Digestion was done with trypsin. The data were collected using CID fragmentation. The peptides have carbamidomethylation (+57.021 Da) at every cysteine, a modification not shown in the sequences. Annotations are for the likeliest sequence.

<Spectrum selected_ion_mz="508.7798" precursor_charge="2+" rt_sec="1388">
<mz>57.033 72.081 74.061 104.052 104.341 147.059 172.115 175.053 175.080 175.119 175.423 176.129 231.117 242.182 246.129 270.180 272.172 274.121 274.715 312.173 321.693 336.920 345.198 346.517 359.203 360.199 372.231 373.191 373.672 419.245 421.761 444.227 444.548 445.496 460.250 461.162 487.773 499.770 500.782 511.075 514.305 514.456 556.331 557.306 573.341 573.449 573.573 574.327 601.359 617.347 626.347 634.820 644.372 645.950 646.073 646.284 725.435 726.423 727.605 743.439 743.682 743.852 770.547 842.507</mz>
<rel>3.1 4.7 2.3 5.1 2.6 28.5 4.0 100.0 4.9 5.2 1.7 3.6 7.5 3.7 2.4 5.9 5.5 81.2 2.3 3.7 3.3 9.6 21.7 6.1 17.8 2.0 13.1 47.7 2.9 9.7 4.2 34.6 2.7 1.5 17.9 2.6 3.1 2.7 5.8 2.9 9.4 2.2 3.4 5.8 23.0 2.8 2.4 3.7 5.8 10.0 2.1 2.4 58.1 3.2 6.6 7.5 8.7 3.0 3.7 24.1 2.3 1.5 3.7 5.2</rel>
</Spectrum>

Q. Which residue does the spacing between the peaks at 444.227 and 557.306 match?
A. Measured gap 113.079 versus residue mass 113.084: a match to leucine or isoleucine (L/I).

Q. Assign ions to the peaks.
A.
| m/z | ion |
|---|---|
| 175.12 | y1 |
| 460.25 | y4 |
| 573.34 | y5 |
| 743.44 | y7 |
| 274.12 | b2 |
| 444.23 | b4 |
| 557.31 | b5 |
| 725.44 | y7-H2O |
| 726.42 | y7-NH3 |
| 246.13 | a2 |
| 499.77 | precursor-H2O++ |
| 74.06 | immonium T |

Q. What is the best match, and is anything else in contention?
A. ICGILPSTR (confidence 95%)

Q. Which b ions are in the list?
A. b2, b4 and b5.

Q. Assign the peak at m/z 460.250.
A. m/z 460.250 = y4; the last 4 residues (PSTR), charge 1+.